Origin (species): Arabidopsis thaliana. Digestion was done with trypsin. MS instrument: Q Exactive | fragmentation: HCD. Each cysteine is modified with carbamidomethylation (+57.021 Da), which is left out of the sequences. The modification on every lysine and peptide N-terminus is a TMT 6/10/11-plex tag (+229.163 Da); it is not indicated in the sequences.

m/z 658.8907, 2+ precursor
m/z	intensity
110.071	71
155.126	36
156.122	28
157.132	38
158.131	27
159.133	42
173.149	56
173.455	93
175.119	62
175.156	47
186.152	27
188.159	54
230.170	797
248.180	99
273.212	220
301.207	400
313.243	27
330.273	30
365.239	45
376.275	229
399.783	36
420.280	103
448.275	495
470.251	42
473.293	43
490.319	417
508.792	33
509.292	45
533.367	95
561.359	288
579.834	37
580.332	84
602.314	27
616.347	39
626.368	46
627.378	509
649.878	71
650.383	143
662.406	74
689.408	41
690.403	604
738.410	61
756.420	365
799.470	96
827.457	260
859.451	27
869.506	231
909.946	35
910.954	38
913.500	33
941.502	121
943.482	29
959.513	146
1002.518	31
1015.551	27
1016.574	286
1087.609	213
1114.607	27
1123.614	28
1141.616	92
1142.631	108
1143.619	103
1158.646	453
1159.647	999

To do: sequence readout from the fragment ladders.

The precursor m/z of 658.8907 at charge 2+ translates to a neutral mass of 1315.767 Da.

The y ions, taken from the C-terminus, build up from water plus a proton (19.018):
y1 376.275: +357.257 = K(+229.16)
y2 490.319: +114.044 = N
y3 627.378: +137.059 = H
y4 756.420: +129.042 = E
y5 869.506: +113.086 = L/I
y6 1016.574: +147.068 = F
Last y ion to whole peptide (MH+): 300.20 = A with the terminal +229.16

b ladder from the N-terminus, baseline proton = 1.007:
b1 301.207: +300.200 = A with the terminal +229.16
b2 448.275: +147.068 = F
b3 561.359: +113.084 = L/I
b4 690.403: +129.044 = E
b5 827.457: +137.054 = H
b6 941.502: +114.045 = N
From the last b ion to the whole peptide (MH+, less water): 357.26 = K(+229.16)

The matched peptide is AFIEHNK, calculated mass 1315.765 Da. The masses do not tell L from I, so that choice is not read from the ladders.

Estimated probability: 0.99
What each peak is: 110.071 (immonium H), 230.170 (intact tag), 273.212 (a1), 301.207 (b1), 376.275 (y1), 420.280 (a2), 448.275 (b2), 473.293 (y2-NH3), 490.319 (y2), 508.792 (y6++), 533.367 (a3), 561.359 (b3), 627.378 (y3), 649.878 (precursor-H2O++), 650.383 (precursor-NH3++), 662.406 (a4), 690.403 (b4), 738.410 (y4-H2O), 756.420 (y4), 799.470 (a5), 827.457 (b5), 869.506 (y5), 941.502 (b6), 1016.574 (y6)